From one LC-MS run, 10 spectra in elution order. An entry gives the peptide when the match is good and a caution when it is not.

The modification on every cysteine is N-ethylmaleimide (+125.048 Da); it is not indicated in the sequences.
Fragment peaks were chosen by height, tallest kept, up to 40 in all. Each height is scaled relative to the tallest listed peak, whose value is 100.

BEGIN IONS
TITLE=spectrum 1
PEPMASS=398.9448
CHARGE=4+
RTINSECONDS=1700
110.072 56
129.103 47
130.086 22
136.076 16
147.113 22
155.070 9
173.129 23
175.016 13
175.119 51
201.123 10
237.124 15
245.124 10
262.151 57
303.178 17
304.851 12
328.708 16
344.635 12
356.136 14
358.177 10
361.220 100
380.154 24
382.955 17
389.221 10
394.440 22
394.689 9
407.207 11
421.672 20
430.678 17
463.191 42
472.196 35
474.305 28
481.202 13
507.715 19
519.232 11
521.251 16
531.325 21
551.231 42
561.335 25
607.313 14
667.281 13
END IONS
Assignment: HM[Oxidation]HHEATTASLVSR - 0.99
Matched peaks: 361.220 [y3] | 262.151 [y2] | 110.072 [immonium H] | 175.119 [y1] | 551.231 [b10-H2O++] | 472.196 [b8-H2O++] | 474.305 [y4] | 561.335 [y5] | 380.154 [b6++] | 173.129 [int(SL-CO)] | 394.440 [prec-H2O++++] | 421.672 [b7-H2O++] | 507.715 [b9-H2O++] | 430.678 [b7++] | 481.202 [b8++] | 344.635 [b5++] | 245.124 [y2-NH3] | 201.123 [int(SL)] | 394.689 [prec-NH3++++]

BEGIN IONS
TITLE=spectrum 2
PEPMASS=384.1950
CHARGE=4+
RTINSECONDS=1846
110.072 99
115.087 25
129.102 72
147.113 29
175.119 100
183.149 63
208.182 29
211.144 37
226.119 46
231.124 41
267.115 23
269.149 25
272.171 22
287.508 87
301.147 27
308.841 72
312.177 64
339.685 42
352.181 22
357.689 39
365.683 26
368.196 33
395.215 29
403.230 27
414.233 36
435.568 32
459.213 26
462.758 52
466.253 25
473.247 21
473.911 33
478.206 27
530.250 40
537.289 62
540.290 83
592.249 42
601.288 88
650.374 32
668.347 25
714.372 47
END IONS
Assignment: NDDKHPLIAAM[Oxidation]HR - 0.99
Matched peaks: 175.119 [y1] | 110.072 [immonium H] | 601.288 [y5] | 308.841 [y8+++] | 312.177 [y2] | 183.149 [int(PL-CO)] | 537.289 [y5-CH4SO] | 462.758 [y8++] | 714.372 [y6] | 592.249 [b5-H2O] | 530.250 [y4] | 357.689 [y6++] | 211.144 [int(PL)] | 414.233 [y7++] | 473.911 [y12+++] | 368.196 [prec-CH4SO++++] | 435.568 [y11+++] | 650.374 [y6-CH4SO] | 395.215 [y3-CH4SO] | 301.147 [y5++] | 459.213 [y3] | 269.149 [y5-CH4SO++] | 466.253 [y4-CH4SO]

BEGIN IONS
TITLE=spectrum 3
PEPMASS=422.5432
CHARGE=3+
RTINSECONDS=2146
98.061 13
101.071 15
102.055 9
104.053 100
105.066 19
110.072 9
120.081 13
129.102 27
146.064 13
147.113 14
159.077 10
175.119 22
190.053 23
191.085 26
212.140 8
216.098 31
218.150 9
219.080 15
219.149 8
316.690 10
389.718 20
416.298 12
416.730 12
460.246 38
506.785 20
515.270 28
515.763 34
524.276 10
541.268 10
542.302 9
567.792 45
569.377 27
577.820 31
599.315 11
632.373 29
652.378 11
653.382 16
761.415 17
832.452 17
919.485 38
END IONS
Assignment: MSQSAESEIKR - 0.99
Matched peaks: 104.053 [immonium M] | 567.792 [y10++] | 919.485 [y8] | 460.246 [y8++] | 515.763 [y9-NH3++] | 216.098 [int(SQ)] | 632.373 [y5] | 515.270 [y9-H2O++] | 191.085 [a2] | 175.119 [y1] | 832.452 [y7] | 761.415 [y6] | 219.080 [b2] | 101.071 [immonium Q] | 416.730 [y7++] | 416.298 [y3] | 159.077 [int(SA)] | 524.276 [y9++] | 316.690 [y5++] | 102.055 [immonium E]

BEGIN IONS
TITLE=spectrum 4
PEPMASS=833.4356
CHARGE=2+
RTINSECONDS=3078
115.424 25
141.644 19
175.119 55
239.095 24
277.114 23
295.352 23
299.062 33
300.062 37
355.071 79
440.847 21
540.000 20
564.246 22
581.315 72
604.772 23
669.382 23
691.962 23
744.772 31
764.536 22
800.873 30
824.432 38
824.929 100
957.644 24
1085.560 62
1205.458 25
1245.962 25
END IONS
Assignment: AKINNTTNLDYSRR - 0.60
Matched peaks: 824.929 [prec-NH3++] | 581.315 [y4] | 1085.560 [b10] | 175.119 [y1] | 824.432 [prec-H2O++]

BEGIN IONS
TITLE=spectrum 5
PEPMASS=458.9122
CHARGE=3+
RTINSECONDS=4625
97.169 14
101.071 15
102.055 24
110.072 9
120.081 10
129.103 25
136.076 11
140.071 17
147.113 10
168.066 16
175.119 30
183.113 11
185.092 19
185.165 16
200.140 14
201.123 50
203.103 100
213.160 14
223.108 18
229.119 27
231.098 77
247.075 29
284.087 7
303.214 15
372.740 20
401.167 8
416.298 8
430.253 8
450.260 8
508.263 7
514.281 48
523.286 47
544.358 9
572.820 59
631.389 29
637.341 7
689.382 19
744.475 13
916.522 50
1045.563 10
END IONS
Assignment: TEVEGDLSQIKR - 0.99
Matched peaks: 203.103 [a2] | 231.098 [b2] | 572.820 [y10++] | 201.123 [int(LS)] | 916.522 [y8] | 514.281 [y9-H2O++] | 523.286 [y9++] | 175.119 [y1] | 631.389 [y5] | 229.119 [int(EV)] | 102.055 [immonium E] | 372.740 [y6++] | 101.071 [immonium Q] | 303.214 [y2] | 200.140 [y3-NH3++] | 744.475 [y6] | 183.113 [int(LS-H2O)] | 1045.563 [y9] | 544.358 [y4] | 430.253 [y7++] | 416.298 [y3] | 401.167 [int(VEGD)] | 637.341 [y11++]

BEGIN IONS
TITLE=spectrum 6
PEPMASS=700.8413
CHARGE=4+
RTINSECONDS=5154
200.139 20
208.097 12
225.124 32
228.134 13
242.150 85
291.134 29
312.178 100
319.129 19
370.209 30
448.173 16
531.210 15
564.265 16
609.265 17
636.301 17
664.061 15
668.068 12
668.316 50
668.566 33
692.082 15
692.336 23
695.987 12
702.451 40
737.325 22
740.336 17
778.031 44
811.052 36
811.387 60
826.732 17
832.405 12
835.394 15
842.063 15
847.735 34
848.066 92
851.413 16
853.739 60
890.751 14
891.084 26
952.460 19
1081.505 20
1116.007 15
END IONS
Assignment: LQQVLDEHSKLQNAQELM[Oxidation]DHDHR - 0.90
Matched peaks: 312.178 [y2] | 242.150 [b2] | 853.739 [y21+++] | 811.387 [y20+++ isotope] | 778.031 [y19+++] | 811.052 [y20+++] | 225.124 [b2-NH3] | 370.209 [b3] | 740.336 [y18+++] | 564.265 [y4]

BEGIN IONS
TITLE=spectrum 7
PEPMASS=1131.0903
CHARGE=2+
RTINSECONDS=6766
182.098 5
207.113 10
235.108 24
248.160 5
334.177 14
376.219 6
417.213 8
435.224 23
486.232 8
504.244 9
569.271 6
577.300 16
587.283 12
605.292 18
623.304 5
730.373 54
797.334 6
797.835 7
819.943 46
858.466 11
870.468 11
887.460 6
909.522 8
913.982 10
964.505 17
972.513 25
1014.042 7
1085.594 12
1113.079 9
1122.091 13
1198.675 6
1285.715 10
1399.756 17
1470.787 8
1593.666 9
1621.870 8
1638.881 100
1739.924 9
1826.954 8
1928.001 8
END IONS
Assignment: SFVTSTPAANSLINKPQEQTK - 0.99
Matched peaks: 1638.881 [y15] | 730.373 [y6] | 819.943 [y15++] | 972.513 [y8] | 235.108 [b2] | 435.224 [b4] | 605.292 [b6-H2O] | 964.505 [y18++] | 1399.756 [y12] | 334.177 [b3] | 1122.091 [prec-H2O++] | 1085.594 [y9] | 858.466 [y7] | 870.468 [y16++] | 207.113 [a2] | 913.982 [y17++] | 1285.715 [y11] | 504.244 [b5-H2O] | 1739.924 [y16] | 1826.954 [y17] | 1621.870 [y15-NH3] | 1928.001 [y18] | 417.213 [b4-H2O] | 1470.787 [y13] | 1014.042 [y19++] | 1198.675 [y10] | 376.219 [y3] | 248.160 [y2] | 623.304 [b6]

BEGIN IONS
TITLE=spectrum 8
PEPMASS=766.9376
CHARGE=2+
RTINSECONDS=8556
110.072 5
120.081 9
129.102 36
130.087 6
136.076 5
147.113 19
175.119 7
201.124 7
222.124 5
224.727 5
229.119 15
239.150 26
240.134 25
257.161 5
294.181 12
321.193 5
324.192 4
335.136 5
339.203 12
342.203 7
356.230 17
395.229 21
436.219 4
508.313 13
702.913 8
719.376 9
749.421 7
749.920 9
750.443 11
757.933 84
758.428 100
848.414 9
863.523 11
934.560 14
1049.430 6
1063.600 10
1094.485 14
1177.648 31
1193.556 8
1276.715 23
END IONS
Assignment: QKVNEAIEIITFK - 0.99
Matched peaks: 758.428 [prec-NH3++] | 757.933 [prec-H2O++] | 129.102 [y1-H2O] | 1177.648 [y10] | 239.150 [b2-H2O] | 240.134 [b2-NH3] | 1276.715 [y11] | 395.229 [y3] | 147.113 [y1] | 356.230 [b3] | 934.560 [y8] | 508.313 [y4] | 339.203 [b3-NH3] | 294.181 [y2] | 863.523 [y7] | 750.443 [y6] | 1063.600 [y9] | 120.081 [immonium F] | 702.913 [y12++] | 130.087 [y1-NH3] | 257.161 [b2]

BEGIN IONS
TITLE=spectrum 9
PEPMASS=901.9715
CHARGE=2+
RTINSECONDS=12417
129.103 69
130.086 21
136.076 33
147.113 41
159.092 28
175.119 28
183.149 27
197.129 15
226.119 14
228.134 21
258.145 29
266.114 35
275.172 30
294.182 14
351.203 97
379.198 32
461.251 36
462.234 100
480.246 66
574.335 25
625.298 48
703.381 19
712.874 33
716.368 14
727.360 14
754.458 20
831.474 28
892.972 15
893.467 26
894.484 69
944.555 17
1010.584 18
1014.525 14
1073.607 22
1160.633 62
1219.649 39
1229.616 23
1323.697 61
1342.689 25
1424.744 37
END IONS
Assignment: [Gln->pyro-Glu]-QGPITYSELKELWQK - 0.99
Matched peaks: 462.234 [b5-H2O] | 351.203 [a4] | 129.103 [y1-H2O] | 480.246 [b5] | 1160.633 [y9] | 1323.697 [y10] | 625.298 [b6-H2O] | 147.113 [y1] | 1424.744 [y11] | 461.251 [y3] | 266.114 [b3] | 136.076 [immonium Y] | 712.874 [y11++] | 379.198 [b4] | 275.172 [y2] | 258.145 [y2-NH3] | 831.474 [y6] | 159.092 [immonium W] | 893.467 [prec-H2O++ isotope] | 1342.689 [b12] | 574.335 [y4] | 1229.616 [b11] | 1073.607 [y8] | 130.086 [y1-NH3] | 703.381 [y5] | 944.555 [y7] | 892.972 [prec-H2O++]

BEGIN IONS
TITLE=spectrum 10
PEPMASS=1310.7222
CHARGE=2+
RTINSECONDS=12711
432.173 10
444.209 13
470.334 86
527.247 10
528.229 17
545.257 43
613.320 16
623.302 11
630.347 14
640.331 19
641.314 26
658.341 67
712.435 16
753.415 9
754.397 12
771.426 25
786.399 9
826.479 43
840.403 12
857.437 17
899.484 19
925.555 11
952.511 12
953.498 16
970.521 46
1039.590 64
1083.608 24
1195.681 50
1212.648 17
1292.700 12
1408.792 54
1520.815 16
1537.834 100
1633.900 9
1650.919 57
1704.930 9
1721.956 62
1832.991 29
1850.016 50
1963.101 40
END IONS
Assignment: ITSENIIQAIEVNGVNVNNQPLIK - 0.99
Matched peaks: 1537.834 [y14] | 470.334 [y4] | 658.341 [b6] | 1039.590 [y9] | 1721.956 [y16] | 1650.919 [y15] | 1408.792 [y13] | 1195.681 [y11] | 1850.016 [y17] | 970.521 [b9] | 826.479 [y7] | 545.257 [b5] | 1963.101 [y18] | 1832.991 [y17-NH3] | 641.314 [b6-NH3] | 771.426 [b7] | 1083.608 [b10] | 640.331 [b6-H2O] | 899.484 [b8] | 1212.648 [b11] | 528.229 [b5-NH3] | 1520.815 [y14-NH3] | 953.498 [b9-NH3] | 712.435 [y6] | 630.347 [a6] | 444.209 [int(SENI)] | 952.511 [b9-H2O] | 1292.700 [y12-NH3] | 754.397 [b7-NH3] | 925.555 [y8] | 527.247 [b5-H2O] | 432.173 [int(TSEN)] | 1704.930 [y16-NH3] | 753.415 [b7-H2O] | 1633.900 [y15-NH3]

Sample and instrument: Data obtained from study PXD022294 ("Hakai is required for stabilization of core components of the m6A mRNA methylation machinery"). Source species: Drosophila melanogaster. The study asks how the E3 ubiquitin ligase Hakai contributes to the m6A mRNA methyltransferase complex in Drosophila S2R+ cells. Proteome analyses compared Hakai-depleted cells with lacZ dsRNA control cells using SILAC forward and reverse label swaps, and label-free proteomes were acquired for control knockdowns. S2R+ cells depleted by dsRNA over 6 days, MG132 for 6 h before RIPA lysis; SILAC heavy/light lysates mixed 1:1, in-gel trypsin digestion, C18 StageTips; LC-MS/MS on Q Exactive Plus, MaxQuant quantification. Sample conditions: strain: S2R+; material: cells; genotype: control knockdown (lacZ dsRNA). The peptides result from digestion with trypsin. How were the spectra acquired? On Q Exactive Plus, using HCD.